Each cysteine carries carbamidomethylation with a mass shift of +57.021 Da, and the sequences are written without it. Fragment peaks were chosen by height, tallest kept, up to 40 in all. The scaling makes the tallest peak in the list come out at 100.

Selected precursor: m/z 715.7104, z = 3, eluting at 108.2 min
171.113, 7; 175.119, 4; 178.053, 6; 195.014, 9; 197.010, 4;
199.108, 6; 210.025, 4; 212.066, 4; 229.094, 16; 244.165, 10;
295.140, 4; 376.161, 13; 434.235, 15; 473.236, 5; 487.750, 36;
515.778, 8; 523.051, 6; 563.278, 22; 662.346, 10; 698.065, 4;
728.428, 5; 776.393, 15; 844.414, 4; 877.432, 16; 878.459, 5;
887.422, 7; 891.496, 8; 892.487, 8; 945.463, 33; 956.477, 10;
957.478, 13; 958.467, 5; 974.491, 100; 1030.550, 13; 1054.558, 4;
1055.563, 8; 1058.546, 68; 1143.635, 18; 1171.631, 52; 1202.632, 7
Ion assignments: 175.12 [y1 +R], 434.24 [y4 +GTT], 563.28 [y5 +E], 662.35 [y6 +V], 776.39 [y7 +N], 877.43 [y8 +T], 974.49 [y9 +P], 487.75 [y9++], 945.46 [b9], 473.24 [b9++], 1058.55 [b10 +L], 1171.63 [b11 +L], 956.48 [y9-H2O], 1030.55 [a10], 1143.64 [a11], 171.11 [internal GL], 199.11 [internal PT]
Putative IDs:
1. ITLDRSDSGLLPTNVEGTTR - highly likely
PTMs: none
Molecular formula: C89H153N27O34
Theoretical neutral mass: 2144.1073 Da
Precursor error: +1.0 ppm
Backbone bonds with an ion: 9 of 19
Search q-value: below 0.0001
Precursor neutral mass: 2144.109 Da
Order not shown by the fragments: I1-G9, G17-T19

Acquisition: The sample derives from Staphylococcus aureus. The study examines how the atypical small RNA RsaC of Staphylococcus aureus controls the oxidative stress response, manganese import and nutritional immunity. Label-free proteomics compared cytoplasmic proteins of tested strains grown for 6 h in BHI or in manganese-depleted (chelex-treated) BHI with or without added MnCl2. Cleaved with trypsin.